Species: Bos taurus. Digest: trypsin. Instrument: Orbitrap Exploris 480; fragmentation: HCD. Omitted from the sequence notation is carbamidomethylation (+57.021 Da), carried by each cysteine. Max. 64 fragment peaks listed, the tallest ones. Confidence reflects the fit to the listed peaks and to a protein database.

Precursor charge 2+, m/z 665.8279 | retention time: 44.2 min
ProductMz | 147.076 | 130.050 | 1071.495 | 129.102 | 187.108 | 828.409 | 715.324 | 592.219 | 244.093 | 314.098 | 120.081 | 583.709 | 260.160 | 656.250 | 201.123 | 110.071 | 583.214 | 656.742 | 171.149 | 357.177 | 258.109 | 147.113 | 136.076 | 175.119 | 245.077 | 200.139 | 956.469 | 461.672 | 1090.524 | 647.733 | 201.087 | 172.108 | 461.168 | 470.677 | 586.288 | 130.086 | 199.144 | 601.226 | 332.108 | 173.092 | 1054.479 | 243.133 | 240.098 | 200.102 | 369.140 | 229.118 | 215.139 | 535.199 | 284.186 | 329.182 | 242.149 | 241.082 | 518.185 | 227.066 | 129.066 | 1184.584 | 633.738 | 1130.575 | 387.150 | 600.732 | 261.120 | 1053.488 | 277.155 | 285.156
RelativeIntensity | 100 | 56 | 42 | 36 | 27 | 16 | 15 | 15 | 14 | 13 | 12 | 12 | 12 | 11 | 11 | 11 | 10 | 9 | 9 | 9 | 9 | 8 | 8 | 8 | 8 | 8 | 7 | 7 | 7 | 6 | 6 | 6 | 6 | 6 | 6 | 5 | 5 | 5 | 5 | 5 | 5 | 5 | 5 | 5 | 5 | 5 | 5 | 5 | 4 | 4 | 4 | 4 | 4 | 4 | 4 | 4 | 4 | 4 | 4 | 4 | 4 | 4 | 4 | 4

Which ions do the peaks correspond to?
147.076 = y1 | 130.050 = y1-NH3 | 1071.495 = b9 | 828.409 = b7 | 715.324 = b6 | 244.093 = int(QD) | 260.160 = y2 | 201.123 = int(DI-CO) | 357.177 = y3-H2O | 258.109 = int(EQ) | 200.139 = b2 | 956.469 = b8 | 586.288 = b5 | 243.133 = y2-NH3 | 240.098 = int(EQ-H2O) | 369.140 = int(EEQ-H2O) | 229.118 = int(DI) | 329.182 = b3 | 242.149 = y2-H2O | 129.066 = y1-H2O | 1184.584 = b10 | 387.150 = int(EEQ) | 1053.488 = b9-H2O

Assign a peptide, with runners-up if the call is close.
AKEEQELQDIQ
Conf.: 0.99
Close rivals: n/a

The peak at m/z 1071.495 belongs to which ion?
The peak at m/z 1071.495 is b9: the first 9 residues (AKEEQELQD), charge 1+.

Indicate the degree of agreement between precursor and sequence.
Theoretical m/z = 665.8279, thus error = 0.0 ppm.